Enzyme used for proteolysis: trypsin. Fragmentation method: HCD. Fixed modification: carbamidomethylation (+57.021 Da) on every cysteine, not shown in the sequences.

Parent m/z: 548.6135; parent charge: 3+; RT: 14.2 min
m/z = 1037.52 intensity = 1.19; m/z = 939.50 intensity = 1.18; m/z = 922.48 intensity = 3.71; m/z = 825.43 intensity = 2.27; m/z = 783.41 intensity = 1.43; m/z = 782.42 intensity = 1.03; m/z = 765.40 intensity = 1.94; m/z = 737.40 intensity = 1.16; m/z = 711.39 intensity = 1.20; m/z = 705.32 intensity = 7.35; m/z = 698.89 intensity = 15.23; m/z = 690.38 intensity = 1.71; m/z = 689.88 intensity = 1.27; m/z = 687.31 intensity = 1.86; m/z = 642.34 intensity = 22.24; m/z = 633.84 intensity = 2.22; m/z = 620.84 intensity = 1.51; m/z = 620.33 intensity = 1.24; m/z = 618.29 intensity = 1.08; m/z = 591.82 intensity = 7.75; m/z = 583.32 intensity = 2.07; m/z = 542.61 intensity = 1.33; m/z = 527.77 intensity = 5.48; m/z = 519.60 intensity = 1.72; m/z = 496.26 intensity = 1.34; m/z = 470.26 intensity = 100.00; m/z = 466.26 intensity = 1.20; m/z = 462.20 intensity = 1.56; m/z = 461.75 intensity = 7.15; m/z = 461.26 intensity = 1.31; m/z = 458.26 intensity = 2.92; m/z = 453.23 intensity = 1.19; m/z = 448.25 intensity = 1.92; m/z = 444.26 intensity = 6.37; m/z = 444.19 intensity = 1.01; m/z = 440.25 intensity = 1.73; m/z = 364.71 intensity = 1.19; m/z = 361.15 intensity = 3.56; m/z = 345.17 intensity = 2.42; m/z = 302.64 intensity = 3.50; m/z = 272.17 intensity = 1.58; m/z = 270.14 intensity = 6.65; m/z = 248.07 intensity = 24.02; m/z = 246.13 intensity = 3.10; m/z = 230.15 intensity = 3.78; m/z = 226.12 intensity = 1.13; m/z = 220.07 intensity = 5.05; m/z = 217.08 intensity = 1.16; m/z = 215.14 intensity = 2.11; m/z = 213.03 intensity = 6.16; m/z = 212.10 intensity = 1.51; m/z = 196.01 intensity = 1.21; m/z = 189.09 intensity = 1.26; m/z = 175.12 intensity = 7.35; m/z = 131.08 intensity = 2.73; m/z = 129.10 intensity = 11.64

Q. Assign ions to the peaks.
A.
175.12 y1 +R
444.26 y4 +PTA
364.71 y6++ +QR
939.50 y8 +PN
470.26 y8++
527.77 y9++ +D
591.82 y10++ +K
642.34 y11++ +T
698.89 y12++ +L
466.26 y12+++
519.60 y13+++ +C
248.07 b2 +SC
361.15 b3 +L
462.20 b4 +T
705.32 b6 +KD
711.39 y6-NH3
825.43 y7-NH3
922.48 y8-NH3
461.26 y8-H2O++
461.75 y8-NH3++
1037.52 y9-NH3
633.84 y11-NH3++
689.88 y12-H2O++
690.38 y12-NH3++
444.19 b4-H2O
687.31 b6-H2O
220.07 a2
542.61 precursor-H2O+++
212.10 internal PN
215.14 internal LT
230.15 internal TK
270.14 internal PTA
345.17 internal TKD
458.26 internal LTKD
496.26 internal PNQR

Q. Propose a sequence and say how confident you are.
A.
  SCLTKDPNQRPTAR 99%